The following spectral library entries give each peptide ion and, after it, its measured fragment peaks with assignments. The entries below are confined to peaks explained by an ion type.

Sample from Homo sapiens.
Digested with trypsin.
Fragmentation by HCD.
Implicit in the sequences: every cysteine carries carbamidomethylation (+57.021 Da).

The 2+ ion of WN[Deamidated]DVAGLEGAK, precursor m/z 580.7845
m/z 129.102 intensidad 13 y1-H2O+
m/z 130.087 intensidad 5 y1-NH3+
m/z 147.113 intensidad 12 y1+
m/z 159.092 intensidad 23 immonium W
m/z 187.108 intensidad 13 internal-DV-CO
m/z 201.124 intensidad 13 y2-NH3+
m/z 215.104 intensidad 4 internal-DV
m/z 218.150 intensidad 4 y2+
m/z 242.151 intensidad 3 internal-AGL
m/z 274.119 intensidad 15 a2+
m/z 275.171 intensidad 26 y3+
m/z 284.103 intensidad 18 b2-H2O+
m/z 300.157 intensidad 3 internal-GLE
m/z 302.111 intensidad 14 b2+
m/z 386.203 intensidad 6 y4-H2O+
m/z 399.130 intensidad 23 b3-H2O+
m/z 404.213 intensidad 12 y4+
m/z 417.141 intensidad 37 b3+
m/z 517.299 intensidad 7 y5+
m/z 574.320 intensidad 66 y6+
m/z 645.357 intensidad 100 y7+
m/z 744.424 intensidad 23 y8+
m/z 859.453 intensidad 34 y9+
How sure: 99%

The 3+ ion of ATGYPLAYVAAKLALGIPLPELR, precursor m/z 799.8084
m/z 136.076 intensidad 27 immonium Y
m/z 145.098 intensidad 9 a2+
m/z 155.082 intensidad 6 b2-H2O+
m/z 157.134 intensidad 3 internal-LA-CO
m/z 173.093 intensidad 14 b2+
m/z 175.120 intensidad 9 y1+
m/z 183.150 intensidad 12 internal-PL-CO
m/z 185.129 intensidad 4 internal-LA
m/z 211.145 intensidad 11 internal-PL
m/z 212.104 intensidad 27 b3-H2O+
m/z 230.114 intensidad 8 b3+
m/z 282.182 intensidad 13 internal-PLA
m/z 288.204 intensidad 10 y2+
m/z 334.177 intensidad 3 internal-AYV
m/z 362.722 intensidad 7 y6++
m/z 365.183 intensidad 37 a4+
m/z 393.177 intensidad 8 b4+
m/z 417.251 intensidad 6 y3+
m/z 445.247 intensidad 9 internal-YPLA
m/z 497.273 intensidad 4 y4-NH3+
m/z 514.301 intensidad 17 y4+
m/z 544.317 intensidad 9 internal-PLAYV
m/z 615.353 intensidad 8 internal-PLAYVA
m/z 724.437 intensidad 100 y6+
m/z 781.004 intensidad 3 y15++
m/z 862.536 intensidad 5 y16++
m/z 894.544 intensidad 36 y8+
m/z 898.044 intensidad 6 y17++
m/z 1003.117 intensidad 43 y19++
m/z 1007.633 intensidad 15 y9+
m/z 1078.667 intensidad 20 y10+
m/z 1113.161 intensidad 6 y21++
m/z 1113.671 intensidad 9 y21++ isotope
m/z 1191.751 intensidad 13 y11+
m/z 1319.849 intensidad 6 y12+
m/z 1390.893 intensidad 5 y13+
m/z 1461.923 intensidad 8 y14+
How sure: 90%

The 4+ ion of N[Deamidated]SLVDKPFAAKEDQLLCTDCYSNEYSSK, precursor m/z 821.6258
m/z 101.072 intensidad 10 immonium Q
m/z 120.081 intensidad 38 immonium F
m/z 129.102 intensidad 76 y1-H2O+
m/z 130.086 intensidad 17 y1-NH3+
m/z 133.043 intensidad 44 immonium C(cam)
m/z 136.076 intensidad 100 immonium Y
m/z 147.113 intensidad 23 y1+
m/z 173.129 intensidad 15 internal-SL-CO
m/z 185.165 intensidad 15 internal-LV-CO
m/z 201.123 intensidad 12 internal-SL
m/z 202.083 intensidad 9 internal-SN
m/z 203.066 intensidad 13 b2+
m/z 213.159 intensidad 9 internal-LV
m/z 217.082 intensidad 9 internal-TD
m/z 234.145 intensidad 20 y2+
m/z 244.094 intensidad 12 internal-DQ
m/z 244.128 intensidad 12 internal-DK
m/z 262.084 intensidad 9 internal-CT
m/z 298.140 intensidad 45 b3-H2O+
m/z 316.149 intensidad 33 b3+
m/z 321.177 intensidad 33 y3+
m/z 331.125 intensidad 11 internal-SNE
m/z 359.101 intensidad 10 internal-CTD-H2O
m/z 377.111 intensidad 14 internal-CTD
m/z 415.219 intensidad 18 b4+
m/z 484.242 intensidad 31 y4+
m/z 530.244 intensidad 10 b5+
m/z 613.278 intensidad 12 y5+
m/z 658.350 intensidad 9 b6+
m/z 772.880 intensidad 11 b14++
m/z 773.385 intensidad 14 b14++ isotope
m/z 814.356 intensidad 65 y7+
m/z 829.423 intensidad 11 b15++
m/z 973.500 intensidad 9 b9+
m/z 977.422 intensidad 32 y8+
m/z 1044.536 intensidad 15 b10+
m/z 1137.447 intensidad 16 y9+
m/z 1252.474 intensidad 10 y10+
How sure: 99%